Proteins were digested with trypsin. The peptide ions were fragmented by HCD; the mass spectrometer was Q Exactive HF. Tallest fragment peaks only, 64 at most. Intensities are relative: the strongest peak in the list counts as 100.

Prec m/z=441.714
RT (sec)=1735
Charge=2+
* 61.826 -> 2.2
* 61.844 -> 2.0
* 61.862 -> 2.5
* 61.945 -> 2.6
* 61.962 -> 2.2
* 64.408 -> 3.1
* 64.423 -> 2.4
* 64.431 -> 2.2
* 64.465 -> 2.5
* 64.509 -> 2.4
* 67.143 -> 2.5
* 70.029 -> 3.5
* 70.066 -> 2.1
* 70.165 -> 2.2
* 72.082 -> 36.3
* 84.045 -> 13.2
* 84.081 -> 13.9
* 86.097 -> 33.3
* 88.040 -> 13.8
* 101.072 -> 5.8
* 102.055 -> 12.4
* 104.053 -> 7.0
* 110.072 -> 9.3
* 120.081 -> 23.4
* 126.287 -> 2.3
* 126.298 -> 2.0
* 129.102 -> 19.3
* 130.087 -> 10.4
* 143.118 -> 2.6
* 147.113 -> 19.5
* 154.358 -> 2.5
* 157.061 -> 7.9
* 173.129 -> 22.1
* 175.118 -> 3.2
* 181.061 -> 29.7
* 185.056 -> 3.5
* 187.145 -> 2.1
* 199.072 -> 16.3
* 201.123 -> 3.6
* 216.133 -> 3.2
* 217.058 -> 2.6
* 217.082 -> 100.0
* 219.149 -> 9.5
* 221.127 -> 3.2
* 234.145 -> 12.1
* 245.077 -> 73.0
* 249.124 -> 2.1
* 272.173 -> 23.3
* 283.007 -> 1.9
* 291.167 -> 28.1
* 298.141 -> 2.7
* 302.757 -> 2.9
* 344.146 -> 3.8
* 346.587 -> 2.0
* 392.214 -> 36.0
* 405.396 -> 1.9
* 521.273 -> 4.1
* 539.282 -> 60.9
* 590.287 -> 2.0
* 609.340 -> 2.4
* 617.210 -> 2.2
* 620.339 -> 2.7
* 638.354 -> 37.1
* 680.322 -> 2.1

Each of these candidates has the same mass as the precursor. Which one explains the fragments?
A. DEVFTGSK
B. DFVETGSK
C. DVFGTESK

Answer: A (DEVFTGSK). Match counts for b and y ions: 8 for A, 4 for B and 2 for C.

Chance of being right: 99%
Ions assigned:
147.113  y1
234.145  y2
291.167  y3
392.214  y4
539.282  y5
638.354  y6
245.077  b2
344.146  b3
129.102  y1-H2O
130.087  y1-NH3
216.133  y2-H2O
521.273  y5-H2O
620.339  y6-H2O
88.040  a1
217.082  a2
221.127  FT-CO internal
249.124  FT internal
72.082  imm. V
84.045  imm. E-H2O
84.081  imm. K-NH3
102.055  imm. E
120.081  imm. F